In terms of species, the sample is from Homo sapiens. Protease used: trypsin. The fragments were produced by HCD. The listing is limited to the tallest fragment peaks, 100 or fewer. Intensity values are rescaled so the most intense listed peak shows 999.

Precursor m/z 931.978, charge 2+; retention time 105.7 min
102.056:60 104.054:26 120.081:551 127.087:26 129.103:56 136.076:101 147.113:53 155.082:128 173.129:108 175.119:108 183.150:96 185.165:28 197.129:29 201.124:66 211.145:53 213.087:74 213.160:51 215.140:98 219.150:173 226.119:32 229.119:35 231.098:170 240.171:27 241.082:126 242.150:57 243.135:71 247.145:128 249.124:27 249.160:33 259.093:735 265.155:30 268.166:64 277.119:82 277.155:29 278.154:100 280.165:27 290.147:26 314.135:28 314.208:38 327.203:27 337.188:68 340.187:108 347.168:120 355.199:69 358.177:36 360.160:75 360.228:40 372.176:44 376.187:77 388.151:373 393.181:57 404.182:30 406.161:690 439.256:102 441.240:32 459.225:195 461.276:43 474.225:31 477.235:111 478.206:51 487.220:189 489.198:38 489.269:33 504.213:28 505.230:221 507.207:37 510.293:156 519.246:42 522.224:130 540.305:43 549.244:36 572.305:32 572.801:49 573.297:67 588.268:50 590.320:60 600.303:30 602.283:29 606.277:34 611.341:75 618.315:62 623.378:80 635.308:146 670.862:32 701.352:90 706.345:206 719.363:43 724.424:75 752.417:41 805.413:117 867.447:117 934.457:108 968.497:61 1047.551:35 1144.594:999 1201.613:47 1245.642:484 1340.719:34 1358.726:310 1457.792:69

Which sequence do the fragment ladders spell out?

The precursor has m/z 931.978 and charge 2+, which gives a neutral mass of 1861.941 Da.

y-ion ladder, read starting at the C-terminus, from H2O plus a proton (19.018):
y1 147.113: +128.095 = K
y2 278.154: +131.041 = M
y3 393.181: +115.027 = D
y4 522.224: +129.043 = E
y5 635.308: +113.084 = L/I
y6 706.345: +71.037 = A
y7 805.413: +99.068 = V
y8 934.457: +129.044 = E
y10 1144.594: +210.137 = perhaps L/I + P (order unknown)
y11 1245.642: +101.048 = T
y12 1358.726: +113.084 = L/I
y13 1457.792: +99.066 = V
Whole peptide (MH+) minus the last y ion: 405.16 = an unresolved gap

b series, reading in from the N-terminus, initial value a proton (1.007):
b2 259.093: +258.086 = possibly E + E
b3 406.161: +147.068 = F
b4 505.230: +99.069 = V
b5 618.315: +113.085 = L/I
b6 719.363: +101.048 = T

These singly charged ions give only part of the sequence: [gap 258.086]FVLT[gap 210.137]EVALEDMK. L stands for leucine or isoleucine, which have the same mass.

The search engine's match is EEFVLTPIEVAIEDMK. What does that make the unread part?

Gap 258.086 -> EE (258.085)
Gap 210.137 -> PI (210.137)
Its calculated mass is 1861.938 Da, and the precursor gives 1861.941.

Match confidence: secure
What each peak is:
- 147.11: y1
- 278.15: y2
- 393.18: y3
- 522.22: y4
- 635.31: y5
- 706.35: y6
- 805.41: y7
- 934.46: y8
- 1144.59: y10
- 572.80: y10^2+
- 1245.64: y11
- 1358.73: y12
- 1457.79: y13
- 259.09: b2
- 406.16: b3
- 505.23: b4
- 618.32: b5
- 719.36: b6
- 129.10: y1-H2O
- 504.21: y4-H2O
- 1340.72: y12-H2O
- 670.86: y12-H2O^2+
- 241.08: b2-H2O
- 388.15: b3-H2O
- 487.22: b4-H2O
- 600.30: b5-H2O
- 701.35: b6-H2O
- 102.06: a1
- 231.10: a2
- 477.24: a4
- 590.32: a5
- 183.15: int(PI-CO)
- 185.17: int(VL-CO)
- 197.13: int(LT-H2O)
- 201.12: int(EV-CO)
- 211.15: int(PI)
- 213.16: int(VL)
- 215.14: int(LT)
- 219.15: int(FV-CO)
- 229.12: int(EV)
- 243.14: int(IE)
- 247.15: int(FV)
- 249.12: int(EF-CO)
- 277.12: int(EF)
- 314.21: int(VLT)
- 340.19: int(PIE)
- 358.18: int(EFV-H2O)
- 360.23: int(FVL)
- 376.19: int(EFV)
- 439.26: int(PIEV)
- 461.28: int(FVLT)
- 489.27: int(EFVL)
- 510.29: int(PIEVA)
- 623.38: int(PIEVAI)
- 104.05: immonium M
- 120.08: immonium F